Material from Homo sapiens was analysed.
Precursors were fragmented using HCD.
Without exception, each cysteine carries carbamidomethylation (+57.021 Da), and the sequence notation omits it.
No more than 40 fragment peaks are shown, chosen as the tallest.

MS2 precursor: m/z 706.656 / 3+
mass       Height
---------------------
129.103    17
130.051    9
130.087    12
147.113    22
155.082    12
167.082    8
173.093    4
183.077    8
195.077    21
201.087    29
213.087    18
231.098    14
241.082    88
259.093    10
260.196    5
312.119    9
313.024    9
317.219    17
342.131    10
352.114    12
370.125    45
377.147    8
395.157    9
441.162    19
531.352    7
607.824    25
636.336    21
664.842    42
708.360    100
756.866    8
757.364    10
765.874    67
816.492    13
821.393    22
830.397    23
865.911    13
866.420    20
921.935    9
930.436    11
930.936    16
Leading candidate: EEEAEDSGGPGEDRETLGLK (99%)
Modified residues: none
Monoisotopic mass: 2116.9397 Da
Share of listed intensity explained: 86%
Bond coverage: 13 of 19
Taxon: Homo sapiens
Neutral mass: 2116.946 Da
Fragment matches: {"y1-H2O": 129.103, "y1-NH3": 130.087, "y1": 147.113, "internal-GP": 155.082, "internal-EA-CO": 173.093, "internal-EA-H2O": 183.077, "internal-EA": 201.087, "a2": 231.098, "b2-H2O": 241.082, "b2": 259.093, "y2": 260.196, "y3": 317.219, "b3-H2O": 370.125, "b4-H2O": 441.162, "y5": 531.352, "y11^2": 607.824, "y12^2": 636.336, "y13^2": 664.842, "y14^2": 708.360, "y15-H2O^2": 756.866, "y15-NH3^2": 757.364, "y15^2": 765.874, "y7": 816.492, "y16-H2O^2": 821.393, "y16^2": 830.397, "y17^2": 865.911, "y17^2 M+1": 866.420, "y18-NH3^2": 921.935, "y18^2": 930.436, "y18^2 M+1": 930.936}